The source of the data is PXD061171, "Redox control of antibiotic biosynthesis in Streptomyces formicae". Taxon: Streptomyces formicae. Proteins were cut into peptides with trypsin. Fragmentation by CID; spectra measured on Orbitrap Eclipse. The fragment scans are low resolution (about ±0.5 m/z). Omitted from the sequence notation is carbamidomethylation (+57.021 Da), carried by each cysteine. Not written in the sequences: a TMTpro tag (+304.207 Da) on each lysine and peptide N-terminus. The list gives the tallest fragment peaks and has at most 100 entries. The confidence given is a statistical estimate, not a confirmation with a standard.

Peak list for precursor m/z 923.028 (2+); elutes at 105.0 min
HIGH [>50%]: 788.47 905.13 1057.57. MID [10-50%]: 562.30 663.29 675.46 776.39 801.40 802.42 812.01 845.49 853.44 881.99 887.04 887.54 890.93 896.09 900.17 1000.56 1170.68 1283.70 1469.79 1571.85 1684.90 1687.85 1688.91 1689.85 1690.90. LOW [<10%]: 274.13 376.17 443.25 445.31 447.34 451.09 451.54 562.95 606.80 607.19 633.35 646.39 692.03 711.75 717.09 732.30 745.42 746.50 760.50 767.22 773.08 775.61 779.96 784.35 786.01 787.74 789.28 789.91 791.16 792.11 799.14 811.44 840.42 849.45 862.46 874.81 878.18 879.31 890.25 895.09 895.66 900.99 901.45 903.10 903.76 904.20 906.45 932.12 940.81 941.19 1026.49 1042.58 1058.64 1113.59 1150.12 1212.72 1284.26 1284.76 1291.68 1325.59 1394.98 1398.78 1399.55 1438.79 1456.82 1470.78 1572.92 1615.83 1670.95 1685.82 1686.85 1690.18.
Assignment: AADLLPDIVLMDVR
Confidence in the match: 99%
PTMs: only the fixed ones | Molecular formula: C76[13C]7H142N18[15N]2O24S | Bond coverage: 11 of 13 | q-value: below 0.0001 | Order taken from the database: P6-D7, L10-M11
Fragment assignments:
m/z 274.13: y2 +VR
m/z 633.35: y5 +LMD
m/z 732.30: y6 +V
m/z 845.49: y7 +I
m/z 1057.57: y9 +PD
m/z 1170.68: y10 +L
m/z 1283.70: y11 +L
m/z 1398.78: y12 +D
m/z 1469.79: y13 +A
m/z 376.17: b1 +A
m/z 447.34: b2 +A
m/z 562.30: b3 +D
m/z 675.46: b4 +L
m/z 788.47: b5 +L
m/z 1000.56: b7 +PD
m/z 1113.59: b8 +I
m/z 1212.72: b9 +V
m/z 1456.82: b11 +LM
m/z 1571.85: b12 +D
m/z 1670.95: b13 +V
m/z 1438.79: b11-H2O
m/z 760.50: a5
m/z 789.28: b5 isotope
m/z 1058.64: y9 isotope
m/z 1470.78: y13 isotope
m/z 1572.92: b12 isotope